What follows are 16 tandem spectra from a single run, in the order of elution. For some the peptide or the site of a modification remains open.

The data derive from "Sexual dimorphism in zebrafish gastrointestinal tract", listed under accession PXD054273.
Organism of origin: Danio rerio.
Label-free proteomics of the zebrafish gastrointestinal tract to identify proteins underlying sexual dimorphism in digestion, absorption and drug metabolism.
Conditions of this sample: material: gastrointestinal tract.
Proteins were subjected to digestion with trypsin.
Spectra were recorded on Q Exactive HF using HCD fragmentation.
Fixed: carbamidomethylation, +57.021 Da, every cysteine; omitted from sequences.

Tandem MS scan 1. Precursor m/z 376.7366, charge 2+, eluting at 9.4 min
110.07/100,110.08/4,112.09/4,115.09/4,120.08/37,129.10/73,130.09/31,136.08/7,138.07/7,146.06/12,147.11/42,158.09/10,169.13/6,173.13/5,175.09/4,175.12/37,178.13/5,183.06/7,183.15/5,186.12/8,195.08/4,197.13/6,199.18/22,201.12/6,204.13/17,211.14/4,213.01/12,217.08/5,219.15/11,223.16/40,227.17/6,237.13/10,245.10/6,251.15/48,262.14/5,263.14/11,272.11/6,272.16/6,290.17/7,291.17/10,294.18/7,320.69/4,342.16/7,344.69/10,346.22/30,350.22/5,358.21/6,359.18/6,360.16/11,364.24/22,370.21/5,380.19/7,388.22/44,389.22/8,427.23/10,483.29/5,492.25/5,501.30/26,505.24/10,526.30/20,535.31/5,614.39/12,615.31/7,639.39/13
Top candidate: LIQPGPK (prob. 85%)
Fragment matches:
129.10: y(1)-H2O
130.09: y(1)-NH3
147.11: y(1)
199.18: a(2)
227.17: b(2)
526.30: y(5)
639.39: y(6)

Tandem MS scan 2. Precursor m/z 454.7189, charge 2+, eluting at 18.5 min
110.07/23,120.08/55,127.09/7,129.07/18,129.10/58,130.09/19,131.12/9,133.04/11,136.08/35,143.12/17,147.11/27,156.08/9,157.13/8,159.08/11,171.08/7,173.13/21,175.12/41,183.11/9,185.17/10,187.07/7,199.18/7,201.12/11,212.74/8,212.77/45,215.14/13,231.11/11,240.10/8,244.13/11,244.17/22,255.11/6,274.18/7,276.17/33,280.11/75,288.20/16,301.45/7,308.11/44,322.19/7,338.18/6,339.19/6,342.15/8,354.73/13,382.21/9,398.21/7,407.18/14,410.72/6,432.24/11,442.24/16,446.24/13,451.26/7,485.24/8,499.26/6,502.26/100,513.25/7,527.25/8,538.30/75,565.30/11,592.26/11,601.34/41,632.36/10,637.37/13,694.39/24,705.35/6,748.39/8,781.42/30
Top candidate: CFVPETR (prob. 95%)
Fragment matches:
120.08: immonium F
133.04: a(1)
175.12: y(1)
276.17: y(2)
280.11: a(2)
308.11: b(2)
407.18: b(3)
485.24: y(4)-NH3
502.26: y(4)
601.34: y(5)
748.39: y(6)

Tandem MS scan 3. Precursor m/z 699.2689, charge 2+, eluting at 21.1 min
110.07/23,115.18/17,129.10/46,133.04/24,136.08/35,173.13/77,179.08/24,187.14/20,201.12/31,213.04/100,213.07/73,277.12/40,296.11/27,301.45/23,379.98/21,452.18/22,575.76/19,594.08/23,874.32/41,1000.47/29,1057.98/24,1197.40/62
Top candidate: TVCYCDTYCR (prob. 60%)
Fragment matches:
133.04: immonium C(cam)
136.08: immonium Y
173.13: a(2)
201.12: b(2)
874.32: y(6)
1197.40: y(8)

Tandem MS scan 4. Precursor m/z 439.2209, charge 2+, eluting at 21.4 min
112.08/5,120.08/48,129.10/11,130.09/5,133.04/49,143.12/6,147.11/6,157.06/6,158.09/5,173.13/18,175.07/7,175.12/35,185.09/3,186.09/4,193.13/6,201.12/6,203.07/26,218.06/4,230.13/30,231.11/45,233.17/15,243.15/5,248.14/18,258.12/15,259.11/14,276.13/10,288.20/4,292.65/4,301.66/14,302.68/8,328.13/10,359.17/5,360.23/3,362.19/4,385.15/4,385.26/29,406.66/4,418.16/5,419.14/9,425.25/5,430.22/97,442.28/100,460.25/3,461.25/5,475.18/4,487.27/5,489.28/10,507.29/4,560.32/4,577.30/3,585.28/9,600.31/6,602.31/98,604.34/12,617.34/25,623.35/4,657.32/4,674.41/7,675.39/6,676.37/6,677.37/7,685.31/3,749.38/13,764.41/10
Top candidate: QFCGPLR (prob. 99%)
Fragment matches:
120.08: immonium F
133.04: immonium C(cam)
158.09: y(1)-NH3
175.12: y(1)
218.06: internal-CG
248.14: a(2)
258.12: b(2)-H2O
259.11: b(2)-NH3
276.13: b(2)
288.20: y(2)
301.66: y(5)^2+
385.26: y(3)
418.16: b(3)-H2O
419.14: b(3)-NH3
425.25: y(4)-NH3
430.22: prec-H2O^2+
442.28: y(4)
475.18: b(4)-H2O
585.28: y(5)-NH3
602.31: y(5)
685.31: b(6)-H2O
749.38: y(6)

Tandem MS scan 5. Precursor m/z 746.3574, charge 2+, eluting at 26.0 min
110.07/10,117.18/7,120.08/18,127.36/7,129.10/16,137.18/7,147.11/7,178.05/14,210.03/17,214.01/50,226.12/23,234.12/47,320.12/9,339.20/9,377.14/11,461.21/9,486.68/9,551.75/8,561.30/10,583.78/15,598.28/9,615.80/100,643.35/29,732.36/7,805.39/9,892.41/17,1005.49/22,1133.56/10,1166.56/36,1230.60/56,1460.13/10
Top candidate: NFPQLSEDEREK (prob. 99%)
Fragment matches:
120.08: immonium F
129.10: y(1)-H2O
147.11: y(1)
226.12: internal-PQ
234.12: a(2)
339.20: internal-PQL
561.30: y(4)
615.80: y(10)^2+
892.41: y(7)
1005.49: y(8)
1133.56: y(9)
1230.60: y(10)

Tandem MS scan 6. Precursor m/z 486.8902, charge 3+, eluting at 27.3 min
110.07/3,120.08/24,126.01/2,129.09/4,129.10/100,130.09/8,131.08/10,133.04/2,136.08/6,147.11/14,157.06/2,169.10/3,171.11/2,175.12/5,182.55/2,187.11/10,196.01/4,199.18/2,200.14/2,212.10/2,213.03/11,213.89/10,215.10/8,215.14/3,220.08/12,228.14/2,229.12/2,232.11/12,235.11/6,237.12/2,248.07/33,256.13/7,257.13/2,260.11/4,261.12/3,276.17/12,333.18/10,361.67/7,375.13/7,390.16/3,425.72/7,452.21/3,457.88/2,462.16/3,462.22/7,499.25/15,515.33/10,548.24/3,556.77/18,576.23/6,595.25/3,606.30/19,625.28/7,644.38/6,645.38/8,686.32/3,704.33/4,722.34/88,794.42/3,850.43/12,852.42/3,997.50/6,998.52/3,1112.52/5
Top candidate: SCVDFKPYEGEK (prob. 99%)
Fragment matches:
120.08: immonium F
129.10: y(1)-H2O
130.09: y(1)-NH3
133.04: immonium C(cam)
136.08: immonium Y
147.11: y(1)
187.11: internal-VD-CO
215.10: internal-VD
220.08: a(2)
232.11: internal-CV-CO
248.07: b(2)
260.11: internal-CV
261.12: internal-PY
276.17: internal-FK
333.18: y(3)
361.67: y(6)^2+
375.13: internal-CVD
390.16: internal-PYE
425.72: y(7)^2+
457.88: y(11)^3+
462.16: b(4)
462.22: y(4)
499.25: y(8)^2+
556.77: y(9)^2+
576.23: internal-PYEGE
606.30: y(10)^2+
625.28: y(5)
686.32: y(11)^2+
704.33: y(6)-H2O
722.34: y(6)
850.43: y(7)
997.50: y(8)
1112.52: y(9)

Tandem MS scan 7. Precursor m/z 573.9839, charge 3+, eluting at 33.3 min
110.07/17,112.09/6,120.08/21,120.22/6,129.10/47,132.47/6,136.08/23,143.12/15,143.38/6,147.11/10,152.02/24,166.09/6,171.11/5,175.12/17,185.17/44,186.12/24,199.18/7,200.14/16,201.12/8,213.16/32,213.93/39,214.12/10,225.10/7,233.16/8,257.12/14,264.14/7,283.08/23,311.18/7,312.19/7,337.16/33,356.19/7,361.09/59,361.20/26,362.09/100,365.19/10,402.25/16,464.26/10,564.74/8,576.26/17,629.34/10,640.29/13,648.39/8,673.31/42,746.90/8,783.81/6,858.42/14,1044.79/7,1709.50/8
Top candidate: NIHVLATIGKPPCGSR (prob. 99%)
Fragment matches:
110.07: immonium H
112.09: immonium R-NH3
175.12: y(1)
200.14: a(2)
337.16: y(6)^2+
365.19: b(3)
464.26: b(4)
576.26: y(5)
648.39: b(6)
673.31: y(6)
746.90: y(14)^2+
858.42: y(8)

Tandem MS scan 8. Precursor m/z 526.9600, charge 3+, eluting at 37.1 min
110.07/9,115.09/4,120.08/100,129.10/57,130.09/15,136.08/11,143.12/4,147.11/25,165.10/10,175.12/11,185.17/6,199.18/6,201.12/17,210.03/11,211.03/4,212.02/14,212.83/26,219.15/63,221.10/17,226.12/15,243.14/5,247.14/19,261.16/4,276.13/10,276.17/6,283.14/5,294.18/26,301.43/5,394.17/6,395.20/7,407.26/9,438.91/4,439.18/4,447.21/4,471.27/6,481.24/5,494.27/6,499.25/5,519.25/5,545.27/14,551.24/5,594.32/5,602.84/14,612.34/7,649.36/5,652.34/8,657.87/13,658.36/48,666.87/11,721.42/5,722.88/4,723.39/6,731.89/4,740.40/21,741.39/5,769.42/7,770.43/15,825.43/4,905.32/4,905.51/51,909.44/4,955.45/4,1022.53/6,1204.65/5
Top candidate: VFQGNKPSNSIIFK (prob. 99%)
Fragment matches:
120.08: immonium F
129.10: y(1)-H2O
130.09: y(1)-NH3
147.11: y(1)
201.12: internal-SI
219.15: a(2)
243.14: internal-NK
247.14: b(2)
276.13: internal-FQ
294.18: y(2)
407.26: y(3)
499.25: internal-PSNSI
594.32: y(11)-NH3^2+
602.84: y(11)^2+
612.34: internal-PSNSII
657.87: y(12)-H2O^2+
658.36: y(12)-NH3^2+
666.87: y(12)^2+
721.42: y(6)
731.89: y(13)-NH3^2+
740.40: y(13)^2+
905.51: y(8)

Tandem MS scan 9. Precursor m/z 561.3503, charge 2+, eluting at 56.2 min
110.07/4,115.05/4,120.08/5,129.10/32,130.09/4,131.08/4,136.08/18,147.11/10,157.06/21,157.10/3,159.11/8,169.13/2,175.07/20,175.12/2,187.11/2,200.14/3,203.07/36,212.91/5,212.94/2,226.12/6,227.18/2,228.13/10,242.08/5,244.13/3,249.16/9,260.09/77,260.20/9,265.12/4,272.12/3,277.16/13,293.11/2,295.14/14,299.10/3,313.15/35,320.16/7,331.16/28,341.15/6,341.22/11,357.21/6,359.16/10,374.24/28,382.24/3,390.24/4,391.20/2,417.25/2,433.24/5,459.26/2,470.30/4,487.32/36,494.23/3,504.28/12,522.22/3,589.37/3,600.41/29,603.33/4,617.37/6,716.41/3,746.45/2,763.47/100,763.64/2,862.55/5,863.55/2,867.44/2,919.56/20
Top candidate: [-17.0265]-QAVELLKPIK (prob. 45%)
Fragment matches:
129.10: y(1)-H2O
130.09: y(1)-NH3
147.11: y(1)
260.20: y(2)
265.12: b(3)-NH3
Another precursor seems to contribute: SDGVYIINLK (2+), giving b(2) 203.07, b(3) 260.09, b(4) 359.16, y(3) 374.24, y(4) 487.32, b(5) 522.22, y(5) 600.41, y(6) 763.47, y(8) 919.56

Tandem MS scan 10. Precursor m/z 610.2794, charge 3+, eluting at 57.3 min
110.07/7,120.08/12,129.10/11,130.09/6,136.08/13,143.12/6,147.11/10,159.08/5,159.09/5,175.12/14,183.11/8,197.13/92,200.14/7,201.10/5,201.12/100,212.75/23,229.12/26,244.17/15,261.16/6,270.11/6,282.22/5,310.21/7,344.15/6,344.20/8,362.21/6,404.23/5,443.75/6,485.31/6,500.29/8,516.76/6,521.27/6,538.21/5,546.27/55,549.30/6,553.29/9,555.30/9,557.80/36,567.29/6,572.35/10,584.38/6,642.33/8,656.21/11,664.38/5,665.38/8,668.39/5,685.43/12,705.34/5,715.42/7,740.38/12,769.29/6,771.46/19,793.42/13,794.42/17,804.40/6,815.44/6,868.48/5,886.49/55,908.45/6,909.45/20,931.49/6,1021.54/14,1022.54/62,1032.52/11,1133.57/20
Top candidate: GHDECGIESEMVAGLPK (prob. 90%)
Fragment matches:
110.07: immonium H
129.10: y(1)-H2O
130.09: y(1)-NH3
147.11: y(1)
244.17: y(2)
485.31: y(5)
584.38: y(6)
656.21: b(6)
715.42: y(7)
769.29: b(7)
931.49: y(9)

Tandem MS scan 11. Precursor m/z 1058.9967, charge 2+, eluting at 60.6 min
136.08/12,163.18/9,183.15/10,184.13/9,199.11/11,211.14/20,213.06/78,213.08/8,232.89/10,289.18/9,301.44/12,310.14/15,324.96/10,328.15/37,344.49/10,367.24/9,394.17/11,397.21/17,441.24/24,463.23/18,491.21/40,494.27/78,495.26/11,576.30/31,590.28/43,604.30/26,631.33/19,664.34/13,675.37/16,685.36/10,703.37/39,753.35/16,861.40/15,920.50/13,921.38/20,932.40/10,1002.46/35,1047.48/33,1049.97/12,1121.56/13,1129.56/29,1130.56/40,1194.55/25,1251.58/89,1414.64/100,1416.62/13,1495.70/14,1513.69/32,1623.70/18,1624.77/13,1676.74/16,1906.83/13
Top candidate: LPTEYVYGFGETEHPSYK (prob. 99%)
Fragment matches:
136.08: immonium Y
183.15: a(2)
199.11: internal-PT
211.14: b(2)
310.14: internal-PTE-H2O
328.15: internal-PTE
394.17: internal-TEY
397.21: y(3)
441.24: b(4)
491.21: internal-PTEY
494.27: y(4)
576.30: a(5)
590.28: internal-PTEYV
604.30: b(5)
631.33: y(5)
675.37: a(6)
685.36: b(6)-H2O
703.37: b(6)
861.40: y(7)
1002.46: y(17)^2+
1047.48: y(9)
1049.97: prec-H2O^2+
1194.55: y(10)
1251.58: y(11)
1414.64: y(12)
1495.70: y(13)-H2O
1513.69: y(13)
1676.74: y(14)
1906.83: y(16)

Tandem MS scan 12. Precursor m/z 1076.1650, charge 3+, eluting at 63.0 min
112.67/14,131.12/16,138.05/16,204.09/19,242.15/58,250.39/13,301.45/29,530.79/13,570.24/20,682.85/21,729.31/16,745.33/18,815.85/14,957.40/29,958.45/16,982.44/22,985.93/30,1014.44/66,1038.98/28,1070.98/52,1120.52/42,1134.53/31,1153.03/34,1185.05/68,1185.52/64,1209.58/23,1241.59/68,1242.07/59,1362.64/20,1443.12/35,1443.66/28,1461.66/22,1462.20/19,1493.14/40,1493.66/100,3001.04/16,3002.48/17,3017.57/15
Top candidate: LQTCNQLEVLGGPTSTSGPFGEGDSDTM[+15.9949]RR (prob. 90%)
Fragment matches:
242.15: b(2)
570.24: y(10)^2+
745.33: b(6)
957.40: y(18)^2+
982.44: y(20)-CH4SO^2+
985.93: y(19)^2+
1014.44: y(20)^2+
1038.98: y(21)-CH4SO^2+
1070.98: y(21)^2+
1120.52: y(22)^2+
1153.03: y(23)-CH4SO^2+
1185.05: y(23)^2+
1209.58: y(24)-CH4SO^2+
1241.59: y(24)^2+
1362.64: y(26)^2+
1493.14: y(28)^2+
1493.66: y(28)^2+ M+1

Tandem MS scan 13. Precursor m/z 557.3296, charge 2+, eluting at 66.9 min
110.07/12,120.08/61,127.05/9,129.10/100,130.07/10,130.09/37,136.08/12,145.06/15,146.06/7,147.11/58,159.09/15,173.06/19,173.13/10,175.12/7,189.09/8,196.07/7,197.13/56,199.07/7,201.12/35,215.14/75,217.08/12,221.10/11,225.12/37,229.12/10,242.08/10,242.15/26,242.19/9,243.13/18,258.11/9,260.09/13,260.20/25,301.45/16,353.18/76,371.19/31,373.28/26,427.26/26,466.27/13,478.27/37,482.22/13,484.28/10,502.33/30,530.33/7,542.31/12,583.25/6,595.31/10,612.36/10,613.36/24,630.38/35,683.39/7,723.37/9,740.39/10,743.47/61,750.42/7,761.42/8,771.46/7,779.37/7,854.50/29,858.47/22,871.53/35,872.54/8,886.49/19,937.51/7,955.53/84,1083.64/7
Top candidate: ELQLQELIK (prob. 99%)
Fragment matches:
129.10: y(1)-H2O
130.09: y(1)-NH3
147.11: y(1)
215.14: a(2)
225.12: b(2)-H2O
242.15: internal-LQ
242.19: y(2)-H2O
243.13: b(2)
258.11: internal-QE
260.20: y(2)
353.18: b(3)-H2O
371.19: b(3)
373.28: y(3)
427.26: y(7)-H2O^2+
466.27: b(4)-H2O
484.28: b(4)
502.33: y(4)
595.31: b(5)-NH3
613.36: y(5)-NH3
630.38: y(5)
723.37: b(6)-H2O
743.47: y(6)
854.50: y(7)-NH3
871.53: y(7)

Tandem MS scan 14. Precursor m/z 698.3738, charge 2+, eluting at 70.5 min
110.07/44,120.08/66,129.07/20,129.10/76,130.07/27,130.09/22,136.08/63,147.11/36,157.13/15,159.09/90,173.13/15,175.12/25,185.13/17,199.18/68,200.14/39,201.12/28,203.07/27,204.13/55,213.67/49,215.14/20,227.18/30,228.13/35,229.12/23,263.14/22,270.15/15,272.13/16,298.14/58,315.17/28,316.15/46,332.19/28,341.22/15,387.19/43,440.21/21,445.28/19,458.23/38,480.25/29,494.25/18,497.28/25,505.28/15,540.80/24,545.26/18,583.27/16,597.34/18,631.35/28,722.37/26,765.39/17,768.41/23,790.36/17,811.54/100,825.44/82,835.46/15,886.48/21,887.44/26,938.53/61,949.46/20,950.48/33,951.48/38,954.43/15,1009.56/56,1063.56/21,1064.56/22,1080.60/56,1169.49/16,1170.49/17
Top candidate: DSLAALGHWIQGK (prob. 99%)
Fragment matches:
110.07: immonium H
129.10: y(1)-H2O
130.09: y(1)-NH3
147.11: y(1)
157.13: internal-LA-CO
159.09: immonium W
173.13: internal-SL-CO
185.13: internal-LA
201.12: internal-SL
203.07: b(2)
204.13: y(2)
298.14: b(3)-H2O
316.15: b(3)
332.19: y(3)
387.19: b(4)
440.21: b(5)-H2O
445.28: y(4)
458.23: b(5)
494.25: internal-LGHW
505.28: y(9)^2+
540.80: y(10)^2+
597.34: y(11)^2+
631.35: y(5)
765.39: b(8)
768.41: y(6)
825.44: y(7)
938.53: y(8)
951.48: b(9)
1009.56: y(9)
1063.56: y(10)-NH3
1064.56: b(10)
1080.60: y(10)

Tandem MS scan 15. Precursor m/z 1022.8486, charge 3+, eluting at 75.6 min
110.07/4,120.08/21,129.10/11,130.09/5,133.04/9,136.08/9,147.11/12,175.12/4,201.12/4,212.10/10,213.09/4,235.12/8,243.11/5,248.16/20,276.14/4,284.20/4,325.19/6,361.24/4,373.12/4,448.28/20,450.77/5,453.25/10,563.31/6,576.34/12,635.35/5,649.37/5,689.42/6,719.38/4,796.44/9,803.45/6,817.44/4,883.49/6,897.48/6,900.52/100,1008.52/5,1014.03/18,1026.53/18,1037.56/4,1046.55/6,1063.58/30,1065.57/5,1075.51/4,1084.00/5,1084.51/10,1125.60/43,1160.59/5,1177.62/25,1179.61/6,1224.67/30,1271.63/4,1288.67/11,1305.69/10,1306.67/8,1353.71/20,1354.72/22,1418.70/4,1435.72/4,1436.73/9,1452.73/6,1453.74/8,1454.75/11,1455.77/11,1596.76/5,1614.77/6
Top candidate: GIILDHFTEVVETCFQNYPNLQSITK (prob. 99%)
Fragment matches:
110.07: immonium H
120.08: immonium F
129.10: y(1)-H2O
130.09: y(1)-NH3
133.04: immonium C(cam)
136.08: immonium Y
147.11: y(1)
201.12: internal-SI
212.10: internal-PN
243.11: internal-QN
248.16: y(2)
276.14: internal-FQ
284.20: b(3)
325.19: b(6)^2+
361.24: y(3)
448.28: y(4)
450.77: y(8)^2+
453.25: internal-PNLQ
563.31: b(10)^2+
576.34: y(5)
649.37: b(6)
689.42: y(6)
796.44: b(7)
803.45: y(7)
883.49: y(8)-NH3
897.48: b(8)
900.52: y(8)
1008.52: b(9)-H2O
1026.53: b(9)
1046.55: y(9)-NH3
1063.58: y(9)
1075.51: b(18)-NH3^2+
1084.00: b(18)^2+
1084.51: b(18)^2+ M+1
1125.60: b(10)
1160.59: y(10)-NH3
1177.62: y(10)
1224.67: b(11)
1288.67: y(11)-NH3
1305.69: y(11)
1353.71: b(12)
1354.72: b(12) M+1
1435.72: y(12)-NH3
1436.73: b(13)-H2O
1452.73: y(12)
1453.74: y(12) M+1
1454.75: b(13)
1596.76: b(14)-H2O
1614.77: b(14)

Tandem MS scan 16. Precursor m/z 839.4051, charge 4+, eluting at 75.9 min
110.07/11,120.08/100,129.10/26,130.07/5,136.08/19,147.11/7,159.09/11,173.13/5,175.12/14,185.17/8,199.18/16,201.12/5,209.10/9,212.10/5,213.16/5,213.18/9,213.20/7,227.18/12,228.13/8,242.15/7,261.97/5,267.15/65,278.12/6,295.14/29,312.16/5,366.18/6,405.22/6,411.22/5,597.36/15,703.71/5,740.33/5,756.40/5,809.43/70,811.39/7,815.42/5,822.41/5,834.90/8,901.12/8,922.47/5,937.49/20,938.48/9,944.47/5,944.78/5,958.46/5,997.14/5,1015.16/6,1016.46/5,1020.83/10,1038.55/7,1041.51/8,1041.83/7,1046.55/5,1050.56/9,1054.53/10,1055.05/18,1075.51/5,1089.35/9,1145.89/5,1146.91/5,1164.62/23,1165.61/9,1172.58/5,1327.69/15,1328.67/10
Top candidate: FFAGTMSMDMKPDVVDAALYNLQPDHSVVR (prob. 90%)
Fragment matches:
110.07: immonium H
120.08: immonium F
136.08: immonium Y
175.12: y(1)
228.13: internal-NL
242.15: internal-LQ
267.15: a(2)
278.12: internal-YN
295.14: b(2)
312.16: internal-PDV
366.18: b(3)
405.22: y(7)^2+
411.22: internal-PDVV
597.36: y(5)
756.40: y(13)^2+
809.43: y(7)
834.90: prec-H2O^4+
937.49: y(8)
944.47: y(25)^3+
997.14: y(27)^3+
1020.83: y(28)^3+
1050.56: y(9)
1054.53: y(19)^2+
1164.62: y(10)
1327.69: y(11)